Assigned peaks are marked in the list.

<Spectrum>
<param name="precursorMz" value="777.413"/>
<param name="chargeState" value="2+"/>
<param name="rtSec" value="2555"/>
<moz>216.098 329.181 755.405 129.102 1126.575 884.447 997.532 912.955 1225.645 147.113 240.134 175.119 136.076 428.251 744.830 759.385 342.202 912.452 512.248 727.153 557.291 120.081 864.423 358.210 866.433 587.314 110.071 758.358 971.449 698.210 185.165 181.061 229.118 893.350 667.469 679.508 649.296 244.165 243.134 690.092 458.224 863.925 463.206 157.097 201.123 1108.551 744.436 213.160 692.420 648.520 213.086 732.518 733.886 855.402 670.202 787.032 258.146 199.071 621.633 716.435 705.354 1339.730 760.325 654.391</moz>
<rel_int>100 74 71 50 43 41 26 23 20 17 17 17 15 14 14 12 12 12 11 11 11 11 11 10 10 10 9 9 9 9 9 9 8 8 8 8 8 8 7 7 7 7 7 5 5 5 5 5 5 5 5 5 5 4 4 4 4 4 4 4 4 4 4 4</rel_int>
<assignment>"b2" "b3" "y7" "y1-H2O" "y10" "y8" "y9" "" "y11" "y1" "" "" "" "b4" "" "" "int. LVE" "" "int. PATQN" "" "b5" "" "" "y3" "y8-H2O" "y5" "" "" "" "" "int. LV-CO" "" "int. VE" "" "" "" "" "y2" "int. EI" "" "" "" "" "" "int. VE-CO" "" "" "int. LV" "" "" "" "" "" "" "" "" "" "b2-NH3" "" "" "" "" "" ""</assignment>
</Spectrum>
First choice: SQLVEIEPATQNPK - 0.99
Mods: none
Calculated monoisotopic mass: 1552.8097 Da
Intensity explained: 63%
Backbone bonds with an ion: 10 of 13
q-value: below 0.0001
Precursor neutral mass: 1552.811 Da
Residues whose order the peaks leave open: S1-Q2, P8-A9, T10-Q11

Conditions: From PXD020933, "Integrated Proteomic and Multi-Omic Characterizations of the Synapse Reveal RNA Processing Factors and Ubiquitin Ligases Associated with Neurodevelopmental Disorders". The study's record names Homo sapiens and Mus musculus. Conditions of this sample: strain: hiPSC-derived induced neurons; material: induced neurons; time: 3 weeks; extract: postsynaptic density fraction. Enzyme: trypsin. MS2 spectra: HCD, acquired on Q Exactive.